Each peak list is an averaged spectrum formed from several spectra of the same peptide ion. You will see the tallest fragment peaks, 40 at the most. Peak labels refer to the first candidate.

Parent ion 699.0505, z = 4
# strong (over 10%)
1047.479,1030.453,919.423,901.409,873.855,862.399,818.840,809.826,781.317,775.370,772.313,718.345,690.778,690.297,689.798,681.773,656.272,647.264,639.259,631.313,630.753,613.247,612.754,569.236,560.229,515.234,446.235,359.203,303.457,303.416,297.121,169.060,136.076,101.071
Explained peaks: y3 +PSR = 359.203, y4 +S = 446.235, y6 +GQ = 631.313, y7 +S = 718.345, y8 +G = 775.370, y9 +S = 862.399, y10 +G = 919.423, y11 +Q = 1047.479, b12++ = 569.236, b13++ +S = 612.754, b14++ +S = 656.272, b16++ +SY = 781.317, b17++ +G = 809.826, b18++ +Q = 873.855, y10-H2O = 901.409, y11-NH3 = 1030.453, y11-H2O++ = 515.234, y14-NH3++ = 689.798, b12-H2O++ = 560.229, b14-H2O++ = 647.264, b15-H2O++ = 690.778, b16-H2O++ = 772.313, immonium Q = 101.071, immonium Y = 136.076, b13++ 13C = 613.247, y14-NH3++ 13C = 690.297
Peptide: SSHGQHGSGSSQSSSYGQQGSGSGQSPSR - 90%
Modifications: none; Elemental formula: C107H165N41O48; Explained intensity: 81%; Backbone bonds with an ion: 13 of 28; Order not shown by the fragments: S1-Q12, S15-Y16, G24-Q25, P27-R29

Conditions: Taxonomy: Escherichia coli. Fragmented by HCD.